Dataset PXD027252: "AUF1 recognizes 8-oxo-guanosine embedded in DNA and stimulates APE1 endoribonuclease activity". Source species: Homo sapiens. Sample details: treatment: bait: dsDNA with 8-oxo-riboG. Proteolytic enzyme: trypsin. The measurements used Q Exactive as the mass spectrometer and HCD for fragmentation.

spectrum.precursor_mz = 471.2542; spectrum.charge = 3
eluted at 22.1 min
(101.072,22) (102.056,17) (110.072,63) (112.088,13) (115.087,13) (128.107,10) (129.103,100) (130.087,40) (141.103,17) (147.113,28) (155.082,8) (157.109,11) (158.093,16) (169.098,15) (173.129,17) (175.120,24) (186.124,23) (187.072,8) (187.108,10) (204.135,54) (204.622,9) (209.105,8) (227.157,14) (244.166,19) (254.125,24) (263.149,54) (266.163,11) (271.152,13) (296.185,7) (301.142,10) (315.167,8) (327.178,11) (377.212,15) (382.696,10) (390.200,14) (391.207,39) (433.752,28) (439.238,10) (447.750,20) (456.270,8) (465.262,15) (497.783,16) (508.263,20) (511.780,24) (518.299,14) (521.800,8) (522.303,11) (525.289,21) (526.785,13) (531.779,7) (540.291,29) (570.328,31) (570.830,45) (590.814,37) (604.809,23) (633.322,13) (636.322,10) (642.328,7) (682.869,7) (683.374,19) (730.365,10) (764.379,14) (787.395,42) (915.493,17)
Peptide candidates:
#1 VTSAHKGPDETLR as its M+1 isotope (90%)
Elemental formula: C59H99N19O21
Calculated monoisotopic mass: 1409.7263 Da
Order taken from the database: V1-A4, E10-L12
Labelled peaks:
| m/z | ion |
|---|---|
| 175.120 | y1 |
| 518.299 | y4 |
| 633.322 | y5 |
| 730.365 | y6 |
| 787.395 | y7 |
| 915.493 | y8 |
| 526.785 | y9^2 |
| 157.109 | y1-H2O |
| 158.093 | y1-NH3 |
| 186.124 | y3-H2O^2 |
| 173.129 | a2 |
| 102.056 | immonium E |
| 110.072 | immonium H |
| 112.088 | immonium R-NH3 |